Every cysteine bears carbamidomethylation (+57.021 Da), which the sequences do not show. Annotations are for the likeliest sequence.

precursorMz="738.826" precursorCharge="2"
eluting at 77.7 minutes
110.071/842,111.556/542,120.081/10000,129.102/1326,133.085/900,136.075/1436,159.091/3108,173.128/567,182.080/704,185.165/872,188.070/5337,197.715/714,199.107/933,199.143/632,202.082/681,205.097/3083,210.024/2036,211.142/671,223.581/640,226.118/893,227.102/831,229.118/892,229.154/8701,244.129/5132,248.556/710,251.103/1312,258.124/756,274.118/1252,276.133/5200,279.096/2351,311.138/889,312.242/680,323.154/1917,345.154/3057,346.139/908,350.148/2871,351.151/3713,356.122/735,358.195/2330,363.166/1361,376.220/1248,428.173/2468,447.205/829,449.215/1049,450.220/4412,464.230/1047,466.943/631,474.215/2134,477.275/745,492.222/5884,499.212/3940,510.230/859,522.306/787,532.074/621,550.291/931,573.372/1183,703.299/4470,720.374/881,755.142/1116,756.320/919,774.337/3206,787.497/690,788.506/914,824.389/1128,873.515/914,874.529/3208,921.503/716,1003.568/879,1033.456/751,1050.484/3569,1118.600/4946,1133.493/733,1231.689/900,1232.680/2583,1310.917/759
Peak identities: 205.10 = y1, 276.13 = y2, 703.30 = b6, 774.34 = b7, 258.12 = y2-H2O, 274.12 = b3-H2O, 756.32 = b7-H2O, 499.21 = PSNEA internal, 120.08 = immonium F, 136.08 = immonium Y, 159.09 = immonium W
Proposed sequence: GSFTYFAPSNEAW
Probability correct: 80%
Neutral mass: 1475.637 Da

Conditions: Source species: Homo sapiens. Experimental condition: material: nasal mucosa tissue; clinical group: chronic rhinosinusitis. The protein sample was treated with trypsin for digestion. Instrument = Q Exactive HF; fragmentation = HCD.